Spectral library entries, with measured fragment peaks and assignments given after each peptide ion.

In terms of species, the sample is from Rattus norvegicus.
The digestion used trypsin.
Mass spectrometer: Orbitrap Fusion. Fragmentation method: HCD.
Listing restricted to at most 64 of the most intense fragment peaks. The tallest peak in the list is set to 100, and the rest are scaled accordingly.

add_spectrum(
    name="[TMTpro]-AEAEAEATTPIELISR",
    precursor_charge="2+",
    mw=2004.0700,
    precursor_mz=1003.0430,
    x=[173.500,175.119,183.149,201.087,211.144,230.170,232.177,233.180,245.124,262.151,305.214,323.225,340.186,348.256,375.235,376.251,376.288,388.709,404.283,451.320,453.230,453.270,477.299,488.319,505.294,530.267,549.281,571.786,576.331,580.790,617.362,677.378,705.373,776.410,810.471,827.498,905.453,928.545,931.512,976.489,981.030,994.036,1029.593,1059.527,1077.538,1100.630,1160.573,1178.584,1229.672,1300.709,1429.751,1457.739,1458.743,1500.789,1629.831,1700.872,1775.910,1826.922,1830.929,1843.941,1844.940,1847.949,1848.954,1849.957],
    ab=[26,61,20,11,11,59,12,24,15,18,59,10,47,46,11,100,39,14,69,14,17,31,22,74,82,13,16,14,50,25,10,10,69,41,12,56,52,20,21,35,12,24,26,12,21,75,22,14,26,64,23,13,22,40,24,14,9,10,14,31,71,45,59,80],
    label=["","y1","internal PI-28","internal EA","internal PI","","","","y2-17","y2","whole tag","","internal PIE","a1","y3","b1","","","","","","internal PIEL","a2","y4","b2","","","","b3","","y5","a4","b4","b5","y7-17","y7","b6","y8","","b7","","prec-18^2","y9","b8-18","b8","y10","b9-18","b9","y11","y12","y13","","","y14","y15","","","","","","","","",""]
)
Estimated confidence: 0.99

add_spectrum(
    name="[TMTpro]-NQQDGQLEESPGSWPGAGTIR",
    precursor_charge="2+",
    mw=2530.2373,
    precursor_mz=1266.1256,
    x=[173.500,175.119,226.119,230.170,232.177,233.180,288.203,305.214,355.161,366.177,384.188,391.263,392.246,419.257,425.202,436.285,446.272,451.320,463.283,479.261,519.320,522.256,546.321,547.317,548.373,564.333,574.331,611.351,643.374,645.425,647.380,654.357,671.383,675.375,756.458,790.401,847.423,857.462,872.449,944.493,947.485,975.480,999.579,1002.522,1088.562,1098.569,1099.571,1185.601,1186.601,1217.607,1244.613,1248.616,1258.117,1314.643,1315.646,1346.650,1415.672,1433.682,1443.680,1444.690,1557.775,1741.849,1742.851,1857.870],
    ab=[64,23,8,21,5,9,6,27,6,9,6,8,13,38,8,7,10,36,7,7,11,13,99,31,21,6,12,11,7,100,10,21,74,20,6,50,9,16,6,6,8,30,24,5,11,27,38,21,31,8,6,6,17,10,12,10,7,9,6,13,7,10,23,5],
    label=["","y1","internal PGA","","","","y2","whole tag","","","internal PGAGT","a1","","b1","","","y4","","","","a2","","","b2","","","y6","","","","a3","y7-17","y7","b3","","b4","b5","y8","","y9","a6","b6","","","b7","y11","y11 iso1","y12","y12 iso1","b8","","","","y13","y13 iso1","b9","b10-18","b10","y14","","","y17","",""]
)
Estimated confidence: 0.99

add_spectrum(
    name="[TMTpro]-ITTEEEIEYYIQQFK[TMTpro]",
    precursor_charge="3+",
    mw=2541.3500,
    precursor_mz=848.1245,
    x=[120.081,136.076,155.081,173.498,173.502,175.119,197.128,226.119,230.170,233.180,243.134,248.194,249.160,259.092,305.215,321.210,348.257,388.289,404.283,418.299,418.752,420.243,434.257,439.743,446.232,451.320,462.207,481.749,504.264,504.766,519.347,522.358,538.352,564.405,571.992,586.388,598.389,609.390,620.393,637.710,641.319,701.277,726.445,749.437,750.439,761.380,763.275,825.432,837.478,853.426,854.506,878.479,879.482,916.981,1007.522,1073.925,1079.259,1120.615,1121.607,1173.705,1249.650,1250.651,1342.748,1937.339],
    ab=[22,61,10,58,44,10,9,20,30,10,13,9,10,21,35,8,48,10,9,34,9,10,10,14,8,100,8,18,11,12,8,10,13,10,8,9,28,11,10,8,8,8,15,19,22,9,11,16,8,8,18,17,19,8,55,8,8,9,10,8,16,20,9,8],
    label=["immonium F","immonium Y","","","","","","","","","","","","","whole tag","","","","","b1","","","","","","y1","","","","","b2","","","","","","y2","","b3","","","","y3","b4","","","","","y4-17","","y4","b5","","","b6","","","b7","","","b8","b8 iso1","",""]
)
Estimated confidence: 0.99

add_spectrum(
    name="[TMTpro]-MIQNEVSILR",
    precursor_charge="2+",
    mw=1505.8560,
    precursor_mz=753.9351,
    x=[120.081,136.076,156.113,158.092,173.498,173.503,175.119,201.123,226.082,226.119,230.170,233.180,242.150,244.093,248.194,271.176,288.203,305.214,323.225,348.256,366.267,372.151,388.288,396.224,401.287,404.283,408.260,420.241,436.255,451.320,460.745,485.236,488.319,518.799,533.325,549.339,587.387,638.334,646.409,677.397,716.430,736.385,745.424,759.493,791.440,830.473,887.551,920.483,958.531,1019.551,1071.616,1088.570,1106.582,1178.610,1202.656,1277.699,1328.704,1332.718,1333.717,1334.724,1345.727,1346.727,1349.737,1351.745],
    ab=[6,13,7,12,17,7,81,7,7,7,44,15,7,13,7,18,13,40,13,56,11,6,9,11,9,7,20,19,56,35,11,6,11,7,21,35,33,9,29,25,7,11,6,12,14,13,6,24,15,8,26,15,10,6,12,12,12,10,10,18,67,100,70,100],
    label=["","","","y1-17","","","y1","","","","","","","","","y2-17","y2","whole tag","","","","internal QNE","","","y3","","a1","","b1","","","internal IQNE","y4","","","b2","y5","","","b3","y6","","prec-17^2","","b4","y7","","b5","y8","b6","y9","b7-18","b7","","","","","","","","","","",""]
)
Estimated confidence: 0.99

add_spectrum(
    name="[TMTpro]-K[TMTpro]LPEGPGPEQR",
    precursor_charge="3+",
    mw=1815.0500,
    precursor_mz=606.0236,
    x=[158.092,173.499,175.119,199.108,227.103,230.170,232.177,233.180,286.151,303.177,305.214,322.241,355.264,369.262,381.177,388.288,411.806,425.303,425.804,451.320,512.246,524.854,529.273,538.851,567.362,576.380,577.380,580.342,581.395,582.398,636.399,644.399,681.389,683.347,690.465,695.484,723.342,737.516,740.368,756.428,757.446,822.464,827.963,828.464,829.969,830.973,869.411,949.439,966.464,1051.548,1054.559,1055.565,1056.567,1079.548,1430.772,1477.759,1493.786,1495.783,1497.787,1499.804,1501.804,1503.813,1505.820,1507.819],
    ab=[12,28,59,11,13,53,8,20,18,92,27,9,18,64,10,13,38,8,59,25,8,8,15,35,31,8,11,7,7,13,8,31,8,28,7,13,14,10,100,8,11,7,27,69,65,67,8,12,96,8,7,45,61,42,7,8,22,33,22,16,19,18,39,34],
    label=["y1-17","","y1","internal PE-28","internal PE","","","","y2-17","y2","whole tag","","","b1^2","internal PEGP","","","","b2^2","","y4-17","","y4","b4^2","b5^2","","","","","","","b7^2","","y6","","","y7-17","b1","y7","","b9^2","","","","","","y8","y9-17","y9","","","","","y10","","","","","","","","","",""]
)
Estimated confidence: 0.99

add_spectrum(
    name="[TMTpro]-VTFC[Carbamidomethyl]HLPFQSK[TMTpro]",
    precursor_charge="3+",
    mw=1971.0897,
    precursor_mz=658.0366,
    x=[120.081,136.076,165.102,173.502,175.119,179.093,217.133,223.155,230.170,232.177,233.180,245.128,251.150,253.075,262.155,270.102,276.134,298.096,305.214,317.697,318.145,323.225,324.703,335.216,361.214,373.187,376.288,388.288,404.283,407.748,415.745,429.743,451.320,453.253,455.769,461.250,461.304,475.247,487.320,505.330,517.792,531.789,538.352,606.324,624.403,634.388,648.400,649.384,652.398,666.410,669.424,721.420,750.396,784.434,812.429,813.478,858.479,893.514,910.531,921.494,949.488,1024.620,1034.578,1062.571],
    ab=[20,3,3,10,3,4,29,5,13,3,8,18,3,2,3,6,3,4,17,8,3,5,4,3,3,9,11,7,34,3,3,11,36,3,8,26,3,20,9,32,7,4,52,3,7,11,3,11,49,23,5,25,3,25,100,13,5,3,50,11,15,3,3,3],
    label=["immonium F","","","","","","internal PF-28","internal HL-28","","","","internal PF","internal HL","","","internal C[Carbamidomethyl]H-28","internal FQ","internal C[Carbamidomethyl]H","whole tag","","","","y3-18^2","","","internal PFQ","a1","","b1","","","","y1","","y5^2","","","b5^2","b2-18","b2","","b6^2","y2","","a3","b3-18","y3-18","y3-17","b3","y3","","","","a4","b4","y4","","","y5","a5","b5","","a6","b6"]
)
Estimated confidence: 0.99